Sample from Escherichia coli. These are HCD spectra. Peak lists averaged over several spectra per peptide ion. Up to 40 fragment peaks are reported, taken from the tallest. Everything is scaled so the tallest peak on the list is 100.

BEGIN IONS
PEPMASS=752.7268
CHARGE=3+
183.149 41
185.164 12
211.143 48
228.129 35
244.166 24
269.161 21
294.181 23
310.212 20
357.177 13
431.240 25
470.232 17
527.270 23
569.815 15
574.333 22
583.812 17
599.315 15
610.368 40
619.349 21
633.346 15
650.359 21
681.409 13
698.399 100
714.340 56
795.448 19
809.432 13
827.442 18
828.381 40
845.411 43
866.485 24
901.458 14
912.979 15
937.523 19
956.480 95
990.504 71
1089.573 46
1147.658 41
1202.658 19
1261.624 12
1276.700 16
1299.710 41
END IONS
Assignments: 294.18: y2 +FK, 431.24: y3 +H, 698.40: y6 +PGL, 827.44: y7 +E, 990.50: y8 +Y, 1089.57: y9 +V, 1202.66: y10 +L, 1299.71: y11 +P, 650.36: y11^2, 599.32: b5, 714.34: b6 +D, 809.43: y7-18, 470.23: b8-18^2, 185.16: a2, 183.15: internal PL-28, 211.14: internal PL, 310.21: internal PLV
Best match: VLRDDDN(+0.98)KPLVYEPGLHFK (0.99)
PTMs: deamidation on N7 | Monoisotopic mass: 2255.1586 Da | Bonds covered: 10 of 18 | Species: Escherichia coli | Order not shown by the fragments: V1-D5, N7-K8, P14-L16, F18-K19